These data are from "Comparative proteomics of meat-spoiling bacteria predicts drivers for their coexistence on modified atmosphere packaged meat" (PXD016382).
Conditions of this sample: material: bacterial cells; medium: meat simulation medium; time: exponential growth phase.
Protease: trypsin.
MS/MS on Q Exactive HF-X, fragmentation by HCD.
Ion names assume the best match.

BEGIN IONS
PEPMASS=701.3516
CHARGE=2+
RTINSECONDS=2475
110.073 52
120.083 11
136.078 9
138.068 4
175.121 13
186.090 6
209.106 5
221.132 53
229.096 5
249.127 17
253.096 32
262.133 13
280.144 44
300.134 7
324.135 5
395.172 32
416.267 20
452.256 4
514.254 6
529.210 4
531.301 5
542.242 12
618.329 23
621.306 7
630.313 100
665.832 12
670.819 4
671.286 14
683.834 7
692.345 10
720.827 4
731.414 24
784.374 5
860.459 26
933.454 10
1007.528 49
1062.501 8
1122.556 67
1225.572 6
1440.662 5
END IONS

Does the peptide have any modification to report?
No reportable modification.

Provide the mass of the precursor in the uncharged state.
Take the m/z, subtract 1.00728, multiply what remains by 2, and you get 1400.689 Da.

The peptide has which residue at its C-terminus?
The residue is arginine (R).

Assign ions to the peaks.
175.121 y1; 416.267 y3; 618.329 y5; 731.414 y6; 860.459 y7; 1007.528 y8; 1122.556 y9; 630.313 y10++; 665.832 y11++; 280.144 b3; 395.172 b4; 542.242 b5; 671.286 b6; 784.374 b7; 621.306 y10-H2O++; 262.133 b3-H2O; 692.345 precursor-H2O++; 209.106 int(AH); 253.096 int(HD); 324.135 int(AHD); 529.210 int(HDFE); 110.073 immonium H; 120.083 immonium F

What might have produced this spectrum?
  AAHDFELSDQIR, 99%
Another precursor seems to contribute: TFANNINTYEGGTHETGFK/3 at m/z 701.00, with 249.127 b2; 452.256 y4; 933.454 y9; 1062.501 y10; 1225.572 b11; 1440.662 y13